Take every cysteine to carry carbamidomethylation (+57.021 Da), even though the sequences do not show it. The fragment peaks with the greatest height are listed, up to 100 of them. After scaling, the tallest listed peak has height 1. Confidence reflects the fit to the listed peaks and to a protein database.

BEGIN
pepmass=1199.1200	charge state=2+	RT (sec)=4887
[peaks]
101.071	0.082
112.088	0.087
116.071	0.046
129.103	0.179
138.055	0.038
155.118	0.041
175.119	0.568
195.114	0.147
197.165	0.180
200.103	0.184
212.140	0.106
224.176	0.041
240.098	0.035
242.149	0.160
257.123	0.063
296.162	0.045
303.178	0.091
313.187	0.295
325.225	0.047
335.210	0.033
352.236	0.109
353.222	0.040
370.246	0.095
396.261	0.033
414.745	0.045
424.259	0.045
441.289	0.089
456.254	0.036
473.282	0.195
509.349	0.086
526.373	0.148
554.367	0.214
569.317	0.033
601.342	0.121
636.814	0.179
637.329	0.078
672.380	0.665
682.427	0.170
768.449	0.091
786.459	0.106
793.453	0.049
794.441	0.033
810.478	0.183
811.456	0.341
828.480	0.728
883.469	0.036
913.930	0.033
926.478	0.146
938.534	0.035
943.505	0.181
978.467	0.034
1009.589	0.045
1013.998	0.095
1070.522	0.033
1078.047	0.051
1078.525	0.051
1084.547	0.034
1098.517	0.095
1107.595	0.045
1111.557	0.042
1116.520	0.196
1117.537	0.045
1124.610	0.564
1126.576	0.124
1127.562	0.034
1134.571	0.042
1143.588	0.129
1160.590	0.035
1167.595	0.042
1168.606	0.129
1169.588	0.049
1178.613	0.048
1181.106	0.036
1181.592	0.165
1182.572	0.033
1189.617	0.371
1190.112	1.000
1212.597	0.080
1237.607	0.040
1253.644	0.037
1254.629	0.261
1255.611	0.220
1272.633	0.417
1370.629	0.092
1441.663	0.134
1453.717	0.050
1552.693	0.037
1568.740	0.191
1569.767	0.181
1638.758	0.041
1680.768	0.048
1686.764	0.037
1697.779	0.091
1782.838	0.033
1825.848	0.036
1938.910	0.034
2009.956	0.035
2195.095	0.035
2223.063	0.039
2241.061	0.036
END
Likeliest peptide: KIQALQQQADEAEDRAQGLQR as its M+1 isotope
Probability correct: 90%
Modified residues: none
Chemical formula: C98H166N34O36
Theoretical neutral mass: 2395.2204 Da
Matched intensity: 75%
Bonds covered: 18 of 20
Source protein: Tropomyosin alpha-4 chain (TPM4, P67936)
Precursor neutral mass: 2396.225 Da (M+1 peak)
Fragment assignments: 101.071 -> imm Q | 112.088 -> imm R-NH3 | 175.119 -> y1 | 200.103 -> internal-QA | 224.176 -> b2-H2O | 242.149 -> internal-IQ | 257.123 -> internal-QQ | 303.178 -> y2 | 313.187 -> internal-IQA | 352.236 -> b3-H2O | 353.222 -> b3-NH3 | 370.246 -> b3 | 424.259 -> b4-NH3 | 441.289 -> b4 | 456.254 -> y4-NH3 | 473.282 -> y4 | 526.373 -> a5 | 554.367 -> b5 | 601.342 -> y5 | 636.814 -> y11++ | 672.380 -> y6 | 682.427 -> b6 | 793.453 -> b7-NH3 | 810.478 -> b7 | 811.456 -> y7-NH3 | 828.480 -> y7 | 926.478 -> y8-NH3 | 938.534 -> b8 | 943.505 -> y8 | 978.467 -> y17++ | 1009.589 -> b9 | 1013.998 -> y18++ | 1078.047 -> y19++ | 1107.595 -> b10-NH3 | 1111.557 -> b20++ | 1124.610 -> b10 | 1126.576 -> y10-NH3 | 1134.571 -> y20++ | 1143.588 -> y10 | 1189.617 -> precursor-H2O++ | 1190.112 -> precursor-NH3++ | 1253.644 -> b11 | 1254.629 -> y11-H2O | 1255.611 -> y11-NH3 | 1272.633 -> y11 | 1370.629 -> y12-NH3 | 1441.663 -> y13-NH3 | 1453.717 -> b13 | 1568.740 -> b14 | 1697.779 -> y15-NH3 | 1825.848 -> y16-NH3 | 1938.910 -> y17-NH3 | 2009.956 -> y18-NH3

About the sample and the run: Source organism: Homo sapiens. Conditions of this sample: material: peripheral blood mononuclear cells; treatment: untreated control; extract: cytoplasmic proteins; method: LC-MS/MS, Q Exactive. Peptides were generated by digestion with trypsin. MS/MS fragmentation: HCD.